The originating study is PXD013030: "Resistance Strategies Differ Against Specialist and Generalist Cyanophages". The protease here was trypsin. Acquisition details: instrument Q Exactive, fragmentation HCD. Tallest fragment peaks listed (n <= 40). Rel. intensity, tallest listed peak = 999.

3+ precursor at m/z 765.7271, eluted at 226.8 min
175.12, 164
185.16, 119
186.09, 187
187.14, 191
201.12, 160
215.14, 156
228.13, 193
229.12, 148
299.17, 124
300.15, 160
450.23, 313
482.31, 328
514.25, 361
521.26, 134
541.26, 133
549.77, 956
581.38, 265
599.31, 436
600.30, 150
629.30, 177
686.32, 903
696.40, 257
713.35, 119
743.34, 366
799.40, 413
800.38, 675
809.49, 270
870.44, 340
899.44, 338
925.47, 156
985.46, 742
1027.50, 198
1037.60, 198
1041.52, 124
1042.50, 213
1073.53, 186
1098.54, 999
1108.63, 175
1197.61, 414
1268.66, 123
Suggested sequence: [Carbamidomethyl]-KADIDAEVQAVIDAIGSSHGGGK 0.65; or K[Carbamidomethyl]ADIDAEVQAVIDAIGSSHGGGK 0.10; or other 0.25
Observed mass: 2294.159 Da
Fragment assignments, taking the likeliest candidate: int(DI-CO) at 201.12 | int(VQ) at 228.13 | int(DI) at 229.12 | int(VQA) at 299.17 | b8++ at 450.23 | b9++ at 514.25 | b10-NH3++ at 541.26 | b10++ at 549.77 | b11++ at 599.31 | b5+ at 600.30 | y7+ at 629.30 | y8+ at 686.32 | b13++ at 713.35 | y9+ at 799.40 | b7+ at 800.38 | y10+ at 870.44 | b8+ at 899.44 | y11+ at 985.46 | b9+ at 1027.50 | b10+ at 1098.54 | b11+ at 1197.61 | y14+ at 1268.66